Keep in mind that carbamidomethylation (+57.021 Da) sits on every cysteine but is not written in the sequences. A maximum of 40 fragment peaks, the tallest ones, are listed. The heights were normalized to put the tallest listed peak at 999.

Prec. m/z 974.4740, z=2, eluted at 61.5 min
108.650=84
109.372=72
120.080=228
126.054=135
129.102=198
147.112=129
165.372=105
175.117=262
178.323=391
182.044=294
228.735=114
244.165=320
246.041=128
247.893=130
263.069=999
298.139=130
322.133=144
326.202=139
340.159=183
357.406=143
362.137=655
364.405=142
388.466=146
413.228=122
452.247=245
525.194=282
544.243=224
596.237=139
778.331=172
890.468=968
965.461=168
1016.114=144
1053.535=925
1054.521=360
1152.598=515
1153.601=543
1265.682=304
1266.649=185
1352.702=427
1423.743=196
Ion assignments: 120.080 = imm(F), 129.102 = y(1)-H2O+, 147.112 = y(1)+, 263.069 = b(2)+, 298.139 = b(3)-CH4SO+, 340.159 = internal PNQ, 362.137 = b(3)+, 452.247 = y(4)+, 525.194 = b(4)+, 596.237 = b(5)+, 778.331 = b(7)-H2O+, 890.468 = y(8)+, 965.461 = p-H2O++, 1053.535 = y(9)+, 1152.598 = y(10)+, 1153.601 = y(10)+ isotope, 1265.682 = y(11)+, 1352.702 = y(12)+, 1423.743 = y(13)+
Shortlist:
- DM(ox)VYASIVYPNQVSAFK, confident, 99%
Error: -5.8 ppm
Matched intensity: 66%
Backbone bonds with an ion: 10 of 16
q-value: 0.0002
Measured neutral mass: 1946.933 Da
Residues the ladder does not order: D1-M2, P10-V13, S14-F16

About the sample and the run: The biological material was derived from Methanococcus maripaludis. Recorded for this sample: material: Strep-Tactin affinity-purified protein complexes. The digest was prepared with trypsin. Acquired on Orbitrap Fusion Lumos.